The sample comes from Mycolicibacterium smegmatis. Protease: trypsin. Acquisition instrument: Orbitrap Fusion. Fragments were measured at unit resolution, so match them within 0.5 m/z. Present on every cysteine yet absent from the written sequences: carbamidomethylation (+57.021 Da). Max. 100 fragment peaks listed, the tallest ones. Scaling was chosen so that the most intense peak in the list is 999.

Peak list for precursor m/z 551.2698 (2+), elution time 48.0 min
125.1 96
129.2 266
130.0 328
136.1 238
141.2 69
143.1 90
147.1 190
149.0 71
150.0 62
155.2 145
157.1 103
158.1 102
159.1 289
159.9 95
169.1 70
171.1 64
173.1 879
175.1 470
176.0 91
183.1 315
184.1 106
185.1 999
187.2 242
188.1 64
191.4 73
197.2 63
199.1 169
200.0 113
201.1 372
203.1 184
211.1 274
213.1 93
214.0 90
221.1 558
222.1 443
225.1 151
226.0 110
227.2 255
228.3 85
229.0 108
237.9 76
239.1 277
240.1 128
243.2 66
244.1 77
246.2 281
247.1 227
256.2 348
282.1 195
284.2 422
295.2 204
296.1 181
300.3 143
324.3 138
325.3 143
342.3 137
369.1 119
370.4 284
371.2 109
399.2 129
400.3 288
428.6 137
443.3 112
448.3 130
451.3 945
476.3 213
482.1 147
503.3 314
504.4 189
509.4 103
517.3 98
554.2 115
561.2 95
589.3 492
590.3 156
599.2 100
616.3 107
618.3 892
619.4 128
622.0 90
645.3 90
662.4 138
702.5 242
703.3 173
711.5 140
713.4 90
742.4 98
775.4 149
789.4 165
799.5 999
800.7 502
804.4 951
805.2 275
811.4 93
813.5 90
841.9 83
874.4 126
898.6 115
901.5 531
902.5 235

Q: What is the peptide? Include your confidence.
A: SLPWDEAQR
Probability: 99%

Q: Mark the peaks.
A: 157.1 -> y1-H2O; 159.1 -> immonium W; 173.1 -> a2; 175.1 -> y1; 183.1 -> b2-H2O; 201.1 -> b2; 243.2 -> y4-H2O++; 451.3 -> y7++; 503.3 -> y4; 599.2 -> b5; 618.3 -> y5; 619.4 -> y5 isotope; 799.5 -> b7; 800.7 -> b7 isotope; 804.4 -> y6; 805.2 -> y6 isotope; 901.5 -> y7; 902.5 -> y7 isotope